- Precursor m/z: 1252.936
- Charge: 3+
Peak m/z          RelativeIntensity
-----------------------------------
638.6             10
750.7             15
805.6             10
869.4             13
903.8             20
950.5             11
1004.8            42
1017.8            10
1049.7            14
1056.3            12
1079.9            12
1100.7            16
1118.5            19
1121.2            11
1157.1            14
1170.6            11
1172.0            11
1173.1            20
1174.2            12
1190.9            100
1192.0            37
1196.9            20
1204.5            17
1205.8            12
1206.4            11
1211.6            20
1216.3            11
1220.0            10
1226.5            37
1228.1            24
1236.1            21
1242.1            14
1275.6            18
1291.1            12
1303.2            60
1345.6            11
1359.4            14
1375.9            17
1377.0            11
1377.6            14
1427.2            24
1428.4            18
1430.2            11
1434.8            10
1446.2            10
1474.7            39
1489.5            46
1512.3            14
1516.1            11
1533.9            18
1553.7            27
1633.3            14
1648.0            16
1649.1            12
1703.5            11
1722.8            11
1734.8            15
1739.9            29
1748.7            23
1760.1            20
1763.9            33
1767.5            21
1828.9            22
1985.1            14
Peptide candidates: {"TPQPGVPAEEAGAAVAAESSTGTWTTVWTDGLTNLDR": "60%"}
Peak assignments: 1190.9 [y10+]; 1004.8 [y9+]; 903.8 [y8+]; 1375.9 [b15+]; 1734.8 [b35++]; 1377.6 [b28++]; 1049.7 [a11+]; 1205.8 [b13+]; 1056.3 [y19++]; 1377.0 [b15+ iso1]

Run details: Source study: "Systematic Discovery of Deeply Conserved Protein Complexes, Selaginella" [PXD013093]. Sample species: Selaginella moellendorffii. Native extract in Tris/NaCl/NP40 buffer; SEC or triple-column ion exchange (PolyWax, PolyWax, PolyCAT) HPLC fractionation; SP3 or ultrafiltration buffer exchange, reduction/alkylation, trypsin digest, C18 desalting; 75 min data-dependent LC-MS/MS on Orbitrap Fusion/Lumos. Proteins were cut into peptides with trypsin. The mass spectrometer used for acquisition was Orbitrap Fusion Lumos. MS2 resolution: low (0.5 m/z tolerance).